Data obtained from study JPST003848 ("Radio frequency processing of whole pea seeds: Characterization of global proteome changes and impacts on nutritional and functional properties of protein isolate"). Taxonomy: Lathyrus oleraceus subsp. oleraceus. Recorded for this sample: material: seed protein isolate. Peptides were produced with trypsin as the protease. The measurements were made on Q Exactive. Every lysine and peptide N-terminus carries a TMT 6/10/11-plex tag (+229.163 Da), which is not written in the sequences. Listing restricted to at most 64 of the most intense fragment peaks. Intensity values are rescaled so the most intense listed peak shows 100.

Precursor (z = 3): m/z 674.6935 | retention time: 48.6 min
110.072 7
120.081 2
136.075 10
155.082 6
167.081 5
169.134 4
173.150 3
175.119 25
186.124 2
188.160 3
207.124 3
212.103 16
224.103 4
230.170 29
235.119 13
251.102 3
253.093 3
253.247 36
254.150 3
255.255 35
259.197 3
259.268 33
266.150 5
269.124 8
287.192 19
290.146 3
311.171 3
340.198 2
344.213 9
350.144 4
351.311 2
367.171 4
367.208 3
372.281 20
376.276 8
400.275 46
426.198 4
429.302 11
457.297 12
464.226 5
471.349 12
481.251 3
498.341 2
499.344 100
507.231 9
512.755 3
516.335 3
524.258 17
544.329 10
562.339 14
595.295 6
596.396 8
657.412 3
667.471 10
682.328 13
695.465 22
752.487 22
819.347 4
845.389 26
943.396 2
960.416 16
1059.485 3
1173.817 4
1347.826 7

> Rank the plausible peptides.
GIVPVGPNVDYSAPHDR
Assignment confidence: very high, 99%

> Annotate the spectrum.
110.07 -> immonium H; 136.08 -> immonium Y; 155.08 -> int GP; 175.12 -> y1; 207.12 -> int PH-CO; 212.10 -> int PN; 230.17 -> whole tag; 235.12 -> int PH; 251.10 -> int YS; 253.09 -> int HD; 254.15 -> int PVG; 259.20 -> a1; 269.12 -> int GPN; 287.19 -> b1; 290.15 -> y2; 311.17 -> int PNV; 350.14 -> int PHD; 372.28 -> a2; 400.28 -> b2; 426.20 -> int PNVD; 471.35 -> a3; 499.34 -> b3; 507.23 -> y4-NH3; 524.26 -> y4; 595.30 -> y5; 596.40 -> b4; 667.47 -> a5; 682.33 -> y6; 695.47 -> b5; 752.49 -> b6; 845.39 -> y7; 943.40 -> y8-NH3; 960.42 -> y8; 1059.49 -> y9

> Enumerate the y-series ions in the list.
y1, y2, y4, y5, y6, y7, y8 and y9.

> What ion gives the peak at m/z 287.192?
The peak at m/z 287.192 belongs to b1, i.e. the first residue (G), charge 1+.

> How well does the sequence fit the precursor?
Calc. m/z 674.6917, error +2.6 ppm.